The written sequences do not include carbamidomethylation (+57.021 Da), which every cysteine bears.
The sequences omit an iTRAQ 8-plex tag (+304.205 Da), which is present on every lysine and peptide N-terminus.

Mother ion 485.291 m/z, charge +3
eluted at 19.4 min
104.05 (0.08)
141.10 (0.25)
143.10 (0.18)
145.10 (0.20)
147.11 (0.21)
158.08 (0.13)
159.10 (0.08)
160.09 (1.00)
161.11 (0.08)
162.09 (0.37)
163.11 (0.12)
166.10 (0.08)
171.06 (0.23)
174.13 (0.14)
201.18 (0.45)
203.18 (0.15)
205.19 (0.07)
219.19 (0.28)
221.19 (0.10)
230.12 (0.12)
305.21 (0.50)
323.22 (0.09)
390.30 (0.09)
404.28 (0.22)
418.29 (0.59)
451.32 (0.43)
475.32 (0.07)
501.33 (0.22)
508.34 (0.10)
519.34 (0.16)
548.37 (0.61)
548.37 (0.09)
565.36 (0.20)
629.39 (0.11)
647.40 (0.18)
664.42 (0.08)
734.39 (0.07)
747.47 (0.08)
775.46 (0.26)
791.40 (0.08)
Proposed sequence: ITQQMPK 99%
Modified residues: only the fixed ones; Elemental formula: C50[13C]14H112N16[15N]2O17S; Share of listed intensity explained: 32%; Bond coverage: 6 of 6; Protein match: Vigilin (Hdlbp, Q8VDJ3); Residues: 390-396; Taxon: Mus musculus; Measured neutral mass: 1452.851 Da; Order not fixed by the main ion series: none
Peak identities: 451.32 y1+, 548.37 y2+, 418.29 b1+, 519.34 b2+, 647.40 b3+, 775.46 b4+, 501.33 b2-H2O+, 629.39 b3-H2O+, 390.30 a1+, 747.47 a4+, 104.05 Imm-M, 305.21 cleaved tag

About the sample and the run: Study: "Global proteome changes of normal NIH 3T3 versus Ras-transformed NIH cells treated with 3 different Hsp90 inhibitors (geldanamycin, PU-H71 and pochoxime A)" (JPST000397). Taxonomy: Mus musculus. Digestion was done with trypsin. Acquisition instrument: TripleTOF 5600.